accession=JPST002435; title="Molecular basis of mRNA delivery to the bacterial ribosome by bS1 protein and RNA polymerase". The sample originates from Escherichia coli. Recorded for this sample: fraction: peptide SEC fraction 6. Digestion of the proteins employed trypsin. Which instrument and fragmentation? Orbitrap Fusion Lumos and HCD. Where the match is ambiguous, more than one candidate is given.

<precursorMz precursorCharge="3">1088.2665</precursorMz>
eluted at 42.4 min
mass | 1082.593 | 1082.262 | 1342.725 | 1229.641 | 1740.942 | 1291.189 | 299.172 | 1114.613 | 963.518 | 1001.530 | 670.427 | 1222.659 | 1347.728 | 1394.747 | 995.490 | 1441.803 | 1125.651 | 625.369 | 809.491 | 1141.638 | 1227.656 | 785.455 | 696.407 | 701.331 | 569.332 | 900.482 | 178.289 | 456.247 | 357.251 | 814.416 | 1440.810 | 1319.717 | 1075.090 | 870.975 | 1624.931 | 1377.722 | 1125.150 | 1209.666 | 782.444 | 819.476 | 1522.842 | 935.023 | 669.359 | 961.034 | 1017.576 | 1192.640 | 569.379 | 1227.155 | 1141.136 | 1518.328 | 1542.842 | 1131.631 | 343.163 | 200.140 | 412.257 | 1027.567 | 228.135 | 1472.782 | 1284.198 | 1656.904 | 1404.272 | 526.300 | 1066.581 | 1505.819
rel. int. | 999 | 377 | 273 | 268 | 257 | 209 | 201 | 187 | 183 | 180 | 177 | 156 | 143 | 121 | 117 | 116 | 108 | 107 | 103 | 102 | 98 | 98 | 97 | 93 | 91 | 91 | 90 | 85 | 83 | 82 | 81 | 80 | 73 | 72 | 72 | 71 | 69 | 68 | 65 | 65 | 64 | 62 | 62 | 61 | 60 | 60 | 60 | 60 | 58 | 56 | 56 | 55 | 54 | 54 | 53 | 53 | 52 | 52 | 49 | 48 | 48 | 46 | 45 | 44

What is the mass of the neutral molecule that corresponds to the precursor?
3261.778 Da, the result of (m/z minus 1.00728) times 3.

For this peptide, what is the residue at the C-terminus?
It is arginine (R).

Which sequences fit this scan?
QVDLIIHGGYLGQKPTTVIDLTDDTPVVVR, very strong, 99%

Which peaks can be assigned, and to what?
[(200.140, "a2"), (228.135, "b2"), (299.172, "LGQ internal"), (343.163, "b3"), (456.247, "b4"), (569.332, "b5"), (569.379, "y5"), (670.427, "y6"), (785.455, "y7"), (819.476, "b7"), (870.975, "y16²⁺"), (900.482, "y8"), (935.023, "y17²⁺"), (961.034, "b18²⁺"), (1001.530, "y9"), (1017.576, "b19²⁺"), (1027.567, "y19²⁺"), (1066.581, "b20-NH3²⁺"), (1075.090, "b20²⁺"), (1082.262, "precursor-H2O³⁺"), (1082.593, "precursor-NH3³⁺"), (1114.613, "y10"), (1131.631, "b21²⁺"), (1192.640, "b11-NH3"), (1209.666, "b11"), (1222.659, "y23²⁺"), (1229.641, "y11"), (1291.189, "y24²⁺"), (1342.725, "y12"), (1377.722, "b13-NH3"), (1394.747, "b13"), (1404.272, "y26²⁺"), (1441.803, "y13"), (1505.819, "b14-NH3"), (1518.328, "y28²⁺"), (1522.842, "b14"), (1542.842, "y14"), (1740.942, "y16")]

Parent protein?
Uncharacterized protein YciO (yciO, P0AFR4), residues 167 to 196.

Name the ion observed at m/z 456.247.
The peak at m/z 456.247 belongs to b4, i.e. the first 4 residues (QVDL), charge 1+.

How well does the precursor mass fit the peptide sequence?
By calculation the m/z is 1088.2609, which means an error of +5.1 ppm.

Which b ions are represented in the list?
b2, b3, b4, b5, b7, b11, b13, b14, b18, b19, b20 and b21.